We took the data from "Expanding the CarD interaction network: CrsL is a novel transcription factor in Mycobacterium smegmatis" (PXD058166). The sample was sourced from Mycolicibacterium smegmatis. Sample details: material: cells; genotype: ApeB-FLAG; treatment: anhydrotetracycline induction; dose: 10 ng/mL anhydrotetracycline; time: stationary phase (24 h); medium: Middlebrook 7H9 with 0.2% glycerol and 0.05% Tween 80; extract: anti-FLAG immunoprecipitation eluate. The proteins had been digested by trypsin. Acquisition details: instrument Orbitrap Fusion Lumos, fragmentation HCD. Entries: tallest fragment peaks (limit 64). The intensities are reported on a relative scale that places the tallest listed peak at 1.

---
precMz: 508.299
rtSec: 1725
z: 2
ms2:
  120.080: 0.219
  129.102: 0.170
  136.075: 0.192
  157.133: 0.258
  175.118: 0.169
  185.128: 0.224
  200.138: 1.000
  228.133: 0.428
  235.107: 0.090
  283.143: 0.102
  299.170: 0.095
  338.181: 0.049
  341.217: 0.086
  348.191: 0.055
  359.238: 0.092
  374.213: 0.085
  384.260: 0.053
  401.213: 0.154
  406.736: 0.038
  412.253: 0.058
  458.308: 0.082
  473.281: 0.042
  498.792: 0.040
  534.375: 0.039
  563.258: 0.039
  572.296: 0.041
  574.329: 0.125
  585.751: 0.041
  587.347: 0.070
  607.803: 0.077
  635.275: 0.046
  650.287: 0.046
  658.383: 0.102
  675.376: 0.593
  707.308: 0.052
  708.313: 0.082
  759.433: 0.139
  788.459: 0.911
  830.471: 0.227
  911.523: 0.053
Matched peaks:
y1+ +R: 175.118
y3+ +AQ: 374.213
y4+ +V: 473.281
y5+ +T: 574.329
y6+ +T: 675.376
y7+ +I: 788.459
b2+ +NI: 228.133
b3+ +I: 341.217
a2+: 200.138
internal-VAQ: 299.170
Sequence: NIITTVAQR
Confidence: firm
Chemical formula: C43H78N14O14 | Calculated monoisotopic mass: 1014.5822 Da | Explained intensity: 55% | Bond coverage: 6 of 8 | Order taken from the database: N1-I2, A7-Q8